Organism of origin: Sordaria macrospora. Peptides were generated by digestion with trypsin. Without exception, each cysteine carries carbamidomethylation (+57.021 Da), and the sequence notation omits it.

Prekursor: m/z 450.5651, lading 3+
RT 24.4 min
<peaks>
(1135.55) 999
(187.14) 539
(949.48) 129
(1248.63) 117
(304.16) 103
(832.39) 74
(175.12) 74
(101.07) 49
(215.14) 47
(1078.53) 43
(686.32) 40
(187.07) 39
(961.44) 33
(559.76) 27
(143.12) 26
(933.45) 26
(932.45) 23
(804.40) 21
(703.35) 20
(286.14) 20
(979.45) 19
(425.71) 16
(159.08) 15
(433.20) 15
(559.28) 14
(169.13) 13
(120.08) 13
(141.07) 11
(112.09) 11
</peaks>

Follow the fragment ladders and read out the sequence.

Precursor record: m/z 450.5651 | charge 3+ | neutral mass 1348.673 Da.

For the y series, read from the C-terminus and start from water plus a proton (19.018):
y1 175.12: +156.10 = R
y2 304.16: +129.04 = E
y3 433.20: +129.04 = E
y5 703.35: +270.15 = a gap (could be N + R, in either order)
y7 949.48: +246.13 = a gap (could be F + V, in either order)
y8 1078.53: +129.05 = E
y9 1135.55: +57.02 = G
y10 1248.63: +113.08 = L/I
The gap from the last y ion to the whole peptide (MH+) is 101.05, which corresponds to T

From these steps alone: TLGE[246.13 Da][270.15 Da]EER. L = Leu or Ile.

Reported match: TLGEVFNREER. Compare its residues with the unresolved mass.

VF weighs 246.137, for the gap of 246.13.
NR weighs 270.144, for the gap of 270.15.
Total: 1348.674 Da calculated, 1348.673 Da from the precursor.

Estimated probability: 99%
Explained peaks:
m/z 175.12: y1
m/z 304.16: y2
m/z 433.20: y3
m/z 703.35: y5
m/z 425.71: y6^2
m/z 949.48: y7
m/z 1078.53: y8
m/z 1135.55: y9
m/z 1248.63: y10
m/z 215.14: b2
m/z 686.32: y5-NH3
m/z 932.45: y7-NH3
m/z 559.28: y9-H2O^2
m/z 559.76: y9-NH3^2
m/z 187.14: a2
m/z 159.08: GE-CO internal
m/z 187.07: GE internal
m/z 286.14: GEV internal
m/z 112.09: Imm-R-NH3
m/z 120.08: Imm-F